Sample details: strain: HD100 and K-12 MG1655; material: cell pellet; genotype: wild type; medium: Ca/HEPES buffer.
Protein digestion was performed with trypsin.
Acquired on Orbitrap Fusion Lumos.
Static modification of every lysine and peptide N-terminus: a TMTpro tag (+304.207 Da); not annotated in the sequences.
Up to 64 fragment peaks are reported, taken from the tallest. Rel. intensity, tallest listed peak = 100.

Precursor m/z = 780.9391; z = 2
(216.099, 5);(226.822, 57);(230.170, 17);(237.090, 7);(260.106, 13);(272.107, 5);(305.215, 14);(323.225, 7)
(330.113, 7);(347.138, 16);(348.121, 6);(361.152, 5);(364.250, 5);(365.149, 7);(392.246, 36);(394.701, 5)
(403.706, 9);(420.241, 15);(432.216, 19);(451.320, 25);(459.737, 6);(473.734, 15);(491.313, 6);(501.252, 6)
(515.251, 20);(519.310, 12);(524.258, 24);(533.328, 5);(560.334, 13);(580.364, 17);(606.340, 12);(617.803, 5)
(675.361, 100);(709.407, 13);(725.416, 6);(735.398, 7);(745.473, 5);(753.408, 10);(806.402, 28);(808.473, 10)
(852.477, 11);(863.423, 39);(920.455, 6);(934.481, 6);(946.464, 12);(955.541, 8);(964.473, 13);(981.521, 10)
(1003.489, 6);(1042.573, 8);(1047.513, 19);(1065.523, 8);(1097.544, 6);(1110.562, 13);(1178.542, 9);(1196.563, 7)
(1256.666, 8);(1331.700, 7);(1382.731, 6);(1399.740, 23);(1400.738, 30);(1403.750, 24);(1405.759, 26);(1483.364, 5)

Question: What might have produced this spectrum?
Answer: DVSFVEEK (confidence 99%)

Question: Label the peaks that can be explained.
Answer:
305.215	tag ion
392.246	a1
420.241	b1
451.320	y1
491.313	a2
519.310	b2
580.364	y2
606.340	b3
709.407	y3
725.416	a4
735.398	b4-H2O
753.408	b4
808.473	y4
852.477	b5
955.541	y5
981.521	b6
1042.573	y6
1110.562	b7